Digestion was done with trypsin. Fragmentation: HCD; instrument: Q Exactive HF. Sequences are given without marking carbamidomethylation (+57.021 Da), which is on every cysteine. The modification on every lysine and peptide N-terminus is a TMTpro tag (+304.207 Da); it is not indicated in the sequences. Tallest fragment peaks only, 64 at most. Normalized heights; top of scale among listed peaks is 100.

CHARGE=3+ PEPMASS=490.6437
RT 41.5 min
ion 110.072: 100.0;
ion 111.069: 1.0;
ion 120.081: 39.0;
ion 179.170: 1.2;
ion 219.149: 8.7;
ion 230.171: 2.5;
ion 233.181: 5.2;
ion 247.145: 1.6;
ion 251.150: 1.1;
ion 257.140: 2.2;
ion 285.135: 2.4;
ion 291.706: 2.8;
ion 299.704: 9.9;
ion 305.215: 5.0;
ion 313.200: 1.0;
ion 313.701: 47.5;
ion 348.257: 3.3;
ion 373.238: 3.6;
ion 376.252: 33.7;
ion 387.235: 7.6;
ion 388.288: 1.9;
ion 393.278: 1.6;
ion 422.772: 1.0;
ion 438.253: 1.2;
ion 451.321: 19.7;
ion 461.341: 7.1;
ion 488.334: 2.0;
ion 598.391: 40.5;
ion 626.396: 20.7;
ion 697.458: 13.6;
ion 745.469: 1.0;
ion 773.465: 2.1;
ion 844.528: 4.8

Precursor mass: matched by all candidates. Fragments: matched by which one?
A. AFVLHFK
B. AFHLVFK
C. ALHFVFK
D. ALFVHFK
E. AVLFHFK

ALHFVFK (C). Matched b and y ion counts: 4 for A, 7 for B, 10 for C, 4 for D and 4 for E.

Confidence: firm, 99%
Annotated peaks: 110.072 (imm H), 120.081 (imm F), 219.149 (int(FV-CO)), 247.145 (int(FV)), 251.150 (int(LH)), 257.140 (int(HF-CO)), 285.135 (int(HF)), 305.215 (intact tag), 313.701 (b3 2+), 348.257 (a1), 376.252 (b1), 387.235 (b4 2+), 422.772 (y4 2+), 451.321 (y1), 461.341 (a2), 598.391 (y2), 626.396 (b3), 697.458 (y3), 745.469 (a4), 773.465 (b4), 844.528 (y4)